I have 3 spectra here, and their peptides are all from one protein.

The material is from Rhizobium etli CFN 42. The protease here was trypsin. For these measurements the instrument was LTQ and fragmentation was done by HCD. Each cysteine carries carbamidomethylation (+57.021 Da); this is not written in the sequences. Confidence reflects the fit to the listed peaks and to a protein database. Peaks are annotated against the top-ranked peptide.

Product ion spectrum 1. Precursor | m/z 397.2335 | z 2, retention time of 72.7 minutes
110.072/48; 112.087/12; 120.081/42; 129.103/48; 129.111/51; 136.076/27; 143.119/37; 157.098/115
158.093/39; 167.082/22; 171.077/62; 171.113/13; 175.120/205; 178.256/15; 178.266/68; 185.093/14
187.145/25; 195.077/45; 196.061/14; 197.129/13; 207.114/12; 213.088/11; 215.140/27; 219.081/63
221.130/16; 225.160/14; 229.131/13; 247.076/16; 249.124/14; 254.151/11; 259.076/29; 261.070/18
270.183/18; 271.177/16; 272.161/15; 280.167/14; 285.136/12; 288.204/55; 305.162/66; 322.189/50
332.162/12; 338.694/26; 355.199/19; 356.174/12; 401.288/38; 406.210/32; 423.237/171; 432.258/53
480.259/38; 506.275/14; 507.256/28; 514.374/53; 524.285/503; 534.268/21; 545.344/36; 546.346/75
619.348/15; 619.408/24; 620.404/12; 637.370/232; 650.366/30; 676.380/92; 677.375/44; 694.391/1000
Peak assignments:
| m/z | ion |
|---|---|
| 175.120 | y1 +R |
| 322.189 | y2 +F |
| 423.237 | y3 +T |
| 524.285 | y4 +T |
| 637.370 | y5 +L |
| 694.391 | y6 +G |
| 157.098 | b2 +VG |
| 270.183 | b3 +L |
| 619.348 | b6 +TTF |
| 158.093 | y1-NH3 |
| 305.162 | y2-NH3 |
| 406.210 | y3-NH3 |
| 506.275 | y4-H2O |
| 507.256 | y4-NH3 |
| 676.380 | y6-H2O |
| 338.694 | y6-H2O 2+ |
| 129.103 | a2 |
| 143.119 | GL-CO internal |
| 171.113 | GL internal |
| 187.145 | LT-CO internal |
| 197.129 | LT-H2O internal |
| 215.140 | LT internal |
| 221.130 | TF-CO internal |
| 249.124 | TF internal |
| 254.151 | GLT-H2O internal |
| 272.161 | GLT internal |
| 112.087 | Imm-R-NH3 |
| 120.081 | Imm-F |
Candidate sequences: {"VGLTTFR": "99%"}

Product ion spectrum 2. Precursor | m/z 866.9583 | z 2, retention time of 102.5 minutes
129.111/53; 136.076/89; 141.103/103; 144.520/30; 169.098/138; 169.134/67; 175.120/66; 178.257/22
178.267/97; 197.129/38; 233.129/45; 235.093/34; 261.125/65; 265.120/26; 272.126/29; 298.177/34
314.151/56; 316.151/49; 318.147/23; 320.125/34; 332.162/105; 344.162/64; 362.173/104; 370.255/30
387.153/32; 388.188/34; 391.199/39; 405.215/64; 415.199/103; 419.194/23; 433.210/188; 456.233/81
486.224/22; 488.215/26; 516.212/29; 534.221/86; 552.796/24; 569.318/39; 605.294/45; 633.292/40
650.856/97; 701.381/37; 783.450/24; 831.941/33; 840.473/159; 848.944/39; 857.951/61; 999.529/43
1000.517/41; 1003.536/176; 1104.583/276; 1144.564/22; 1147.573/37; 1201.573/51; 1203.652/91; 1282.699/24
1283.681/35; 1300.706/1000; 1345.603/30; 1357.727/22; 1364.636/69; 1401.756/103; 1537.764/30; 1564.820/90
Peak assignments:
| m/z | ion |
|---|---|
| 175.120 | y1 +R |
| 456.233 | y4 +GHS |
| 569.318 | y5 +I |
| 783.450 | y7 +TL |
| 840.473 | y8 +G |
| 1003.536 | y9 +Y |
| 1104.583 | y10 +T |
| 552.796 | y10 2+ |
| 1203.652 | y11 +V |
| 1300.706 | y12 +P |
| 650.856 | y12 2+ |
| 1401.756 | y13 +T |
| 701.381 | y13 2+ |
| 1564.820 | y14 +Y |
| 169.098 | b2 +AP |
| 332.162 | b3 +Y |
| 433.210 | b4 +T |
| 1282.699 | y12-H2O |
| 1283.681 | y12-NH3 |
| 314.151 | b3-H2O |
| 415.199 | b4-H2O |
| 141.103 | a2 |
| 405.215 | a4 |
| 857.951 | prec-H2O 2+ |
| 169.134 | PV-CO internal |
| 197.129 | PV internal |
| 233.129 | PY-CO internal |
| 261.125 | PY internal |
| 265.120 | YT internal |
| 298.177 | TPV internal |
| 344.162 | PYT-H2O internal |
| 362.173 | PYT internal |
| 136.076 | Imm-Y |
Candidate sequences: {"APYTPVTYGTLIGHSR": "99%"}

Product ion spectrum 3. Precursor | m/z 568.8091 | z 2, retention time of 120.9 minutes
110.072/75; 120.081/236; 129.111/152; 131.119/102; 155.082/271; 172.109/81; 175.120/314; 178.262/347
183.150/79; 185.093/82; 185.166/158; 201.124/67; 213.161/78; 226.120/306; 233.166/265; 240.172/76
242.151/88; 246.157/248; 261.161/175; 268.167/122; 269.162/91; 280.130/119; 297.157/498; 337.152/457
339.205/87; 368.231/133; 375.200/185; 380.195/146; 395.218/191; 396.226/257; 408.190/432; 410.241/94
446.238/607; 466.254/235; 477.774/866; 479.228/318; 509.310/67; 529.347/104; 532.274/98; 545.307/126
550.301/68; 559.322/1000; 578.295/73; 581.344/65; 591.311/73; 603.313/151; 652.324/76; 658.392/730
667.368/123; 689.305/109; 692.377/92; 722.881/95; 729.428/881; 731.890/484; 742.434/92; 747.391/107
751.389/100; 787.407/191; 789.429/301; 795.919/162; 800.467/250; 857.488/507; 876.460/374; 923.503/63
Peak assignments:
| m/z | ion |
|---|---|
| 175.120 | y1 +R |
| 246.157 | y2 +A |
| 375.200 | y3 +E |
| 446.238 | y4 +A |
| 559.322 | y5 +L |
| 658.392 | y6 +V |
| 729.428 | y7 +A |
| 800.467 | y8 +A |
| 857.488 | y9 +G |
| 477.774 | y10 2+ +P |
| 280.130 | b3 +[Gln->pyro-Glu]-QAP |
| 337.152 | b4 +G |
| 408.190 | b5 +A |
| 479.228 | b6 +A |
| 578.295 | b7 +V |
| 155.082 | a2 |
| 380.195 | a5 |
| 550.301 | a7 |
| 185.166 | VL-CO internal |
| 213.161 | VL internal |
| 226.120 | APG internal |
| 242.151 | AAV internal |
| 297.157 | APGA internal |
| 396.226 | PGAAV internal |
| 509.310 | PGAAVL internal |
Candidate sequences: {"[Gln->pyro-Glu]-QAPGAAVLAEAR": "99%"}

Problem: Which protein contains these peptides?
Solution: Sarcosine oxidase alpha subunit protein (soxAch, Q2K480).

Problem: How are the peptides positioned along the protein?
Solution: QAPGAAVLAEAR (359-370), VGLTTFR (579-585), APYTPVTYGTLIGHSR (586-601).

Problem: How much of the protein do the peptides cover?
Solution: They cover 4% of the protein, 35 of its 997 residues.